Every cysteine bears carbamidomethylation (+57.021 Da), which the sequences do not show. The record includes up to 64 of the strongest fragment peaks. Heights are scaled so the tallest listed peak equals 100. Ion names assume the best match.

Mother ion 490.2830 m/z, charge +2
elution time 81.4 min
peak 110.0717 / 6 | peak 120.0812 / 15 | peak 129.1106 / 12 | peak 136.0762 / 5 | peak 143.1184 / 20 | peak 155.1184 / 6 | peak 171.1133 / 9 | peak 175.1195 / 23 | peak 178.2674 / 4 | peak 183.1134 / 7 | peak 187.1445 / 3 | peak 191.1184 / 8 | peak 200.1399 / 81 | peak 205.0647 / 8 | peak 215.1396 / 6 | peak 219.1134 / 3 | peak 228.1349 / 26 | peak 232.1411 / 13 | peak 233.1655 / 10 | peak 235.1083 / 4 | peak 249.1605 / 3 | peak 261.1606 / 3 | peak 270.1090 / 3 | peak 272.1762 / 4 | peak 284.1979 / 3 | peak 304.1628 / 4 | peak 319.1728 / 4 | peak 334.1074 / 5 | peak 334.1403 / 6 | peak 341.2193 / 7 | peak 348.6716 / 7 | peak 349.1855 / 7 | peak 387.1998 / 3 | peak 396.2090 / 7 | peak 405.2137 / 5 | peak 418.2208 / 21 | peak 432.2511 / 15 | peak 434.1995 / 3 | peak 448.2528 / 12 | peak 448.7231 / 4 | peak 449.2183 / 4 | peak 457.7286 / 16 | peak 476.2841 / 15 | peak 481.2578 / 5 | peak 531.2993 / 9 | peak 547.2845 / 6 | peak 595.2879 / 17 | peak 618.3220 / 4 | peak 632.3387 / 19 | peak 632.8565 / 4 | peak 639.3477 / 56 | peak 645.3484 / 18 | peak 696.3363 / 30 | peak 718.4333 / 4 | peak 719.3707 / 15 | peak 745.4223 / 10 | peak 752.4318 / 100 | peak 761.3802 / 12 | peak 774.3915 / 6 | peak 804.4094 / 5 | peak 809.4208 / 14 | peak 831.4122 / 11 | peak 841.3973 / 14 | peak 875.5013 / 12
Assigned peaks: 136.0762 (Imm-Y), 175.1195 (y1+), 200.1399 (a2+), 228.1349 (b2+), 341.2193 (b3+), 476.2841 (y4+), 639.3477 (y5+), 752.4318 (y6+)
Potential peptides:
1. NIIYSTIR	probable
Mods: none
Molecular formula: C44H74N12O13
Monoisotopic mass: 978.5498 Da
Error: +1.6 ppm
Source protein: Methyltransferase protein (RHE_PE00106, Q2K099)
Position in protein: 337-344
Precursor neutral mass: 978.551 Da
Residues the ladder does not order: N1-I2, S5-I7
Likely also present: GLLTM[+15.9949]VSSR [z=2] - 171.1133 (b2+), 284.1979 (b3+), 349.1855 (y3+), 448.2528 (y4+), 595.2879 (y5+), 696.3363 (y6+), 809.4208 (y7+)

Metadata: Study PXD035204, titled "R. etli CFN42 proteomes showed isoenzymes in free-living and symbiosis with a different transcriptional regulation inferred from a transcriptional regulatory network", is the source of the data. The origin of the sample is Rhizobium etli CFN 42. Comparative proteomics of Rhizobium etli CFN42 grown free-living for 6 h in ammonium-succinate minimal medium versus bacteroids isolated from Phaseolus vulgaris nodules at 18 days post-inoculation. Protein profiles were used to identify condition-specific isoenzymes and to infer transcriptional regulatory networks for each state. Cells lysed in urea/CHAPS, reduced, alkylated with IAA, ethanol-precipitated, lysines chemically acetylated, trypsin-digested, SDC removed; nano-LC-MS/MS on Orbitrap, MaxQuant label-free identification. The sample: strain: CFN42; material: free-living cells; setting: free-living culture; time: 6 h growth; medium: minimal medium with ammonium chloride and succinate. The protease here was trypsin. The measurements used LTQ as the mass spectrometer and HCD for fragmentation.